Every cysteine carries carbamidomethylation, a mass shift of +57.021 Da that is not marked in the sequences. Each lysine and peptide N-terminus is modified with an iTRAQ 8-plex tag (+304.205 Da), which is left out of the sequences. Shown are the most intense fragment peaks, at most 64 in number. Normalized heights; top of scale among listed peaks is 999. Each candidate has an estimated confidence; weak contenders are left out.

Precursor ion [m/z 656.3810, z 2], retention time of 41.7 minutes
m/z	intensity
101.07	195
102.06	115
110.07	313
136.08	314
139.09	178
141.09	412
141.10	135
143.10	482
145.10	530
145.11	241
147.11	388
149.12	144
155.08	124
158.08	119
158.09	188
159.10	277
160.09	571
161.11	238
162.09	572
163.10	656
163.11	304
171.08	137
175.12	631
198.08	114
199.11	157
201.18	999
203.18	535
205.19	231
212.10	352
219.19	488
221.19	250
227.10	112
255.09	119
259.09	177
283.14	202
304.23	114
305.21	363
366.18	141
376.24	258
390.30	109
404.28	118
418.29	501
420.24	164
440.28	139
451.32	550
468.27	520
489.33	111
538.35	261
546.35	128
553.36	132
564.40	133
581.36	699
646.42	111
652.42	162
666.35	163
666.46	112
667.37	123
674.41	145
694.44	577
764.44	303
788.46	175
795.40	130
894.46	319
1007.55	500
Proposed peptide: IVESYQIR
Assignment confidence: 98%
PTMs: only the fixed ones; Calculated monoisotopic mass: 1310.7501 Da; Bond coverage: 4 of 7; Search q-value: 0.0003; From protein: Contactin-1 (CNTN1, Q12860); Residues the ladder does not order: S4-I7
Interpreted peaks: 101.07 is imm(Q) | 102.06 is imm(E) | 136.08 is imm(Y) | 158.09 is y1-17 | 175.12 is y1 | 390.30 is a1 | 418.29 is b1 | 646.42 is b3 | 666.35 is y5 | 795.40 is y6 | 894.46 is y7 | 1007.55 is b6-17

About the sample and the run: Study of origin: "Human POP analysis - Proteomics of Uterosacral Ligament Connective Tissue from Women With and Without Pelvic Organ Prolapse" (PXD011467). The sample derives from Homo sapiens. The proteins had been digested by trypsin. The instrument in this experiment was Q Exactive.